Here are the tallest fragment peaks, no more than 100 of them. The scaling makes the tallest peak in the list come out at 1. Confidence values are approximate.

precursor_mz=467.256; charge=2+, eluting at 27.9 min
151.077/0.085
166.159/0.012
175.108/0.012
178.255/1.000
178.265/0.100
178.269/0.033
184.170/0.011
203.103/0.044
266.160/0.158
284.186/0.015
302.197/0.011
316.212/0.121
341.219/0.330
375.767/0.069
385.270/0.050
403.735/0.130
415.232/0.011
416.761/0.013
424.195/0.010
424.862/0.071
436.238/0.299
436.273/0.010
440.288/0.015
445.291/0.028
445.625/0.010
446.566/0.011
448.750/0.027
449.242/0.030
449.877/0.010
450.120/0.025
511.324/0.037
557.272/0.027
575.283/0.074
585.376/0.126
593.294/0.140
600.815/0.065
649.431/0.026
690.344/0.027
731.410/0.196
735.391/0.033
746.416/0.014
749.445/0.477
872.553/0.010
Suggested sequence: TTGYAVPPK (confident)
Modified residues: none | Monoisotopic mass: 932.4967 Da | Matched intensity: 22% | Protein: Neurensin-2 (NRSN2, Q9GZP1) | Organism: Homo sapiens | Precursor neutral mass: 932.497 Da | Order taken from the database: G3-Y4, P8-K9
Fragment assignments:
175.108 → a2
203.103 → b2
341.219 → y3
440.288 → y4
511.324 → y5
575.283 → b6-H2O
593.294 → b6
690.344 → b7
731.410 → y7

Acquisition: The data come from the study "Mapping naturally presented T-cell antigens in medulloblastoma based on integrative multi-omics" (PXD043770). The sample originates from Homo sapiens. Note that the peptides were measured with no protease digestion. Which instrument and fragmentation? Orbitrap Fusion Lumos and CID.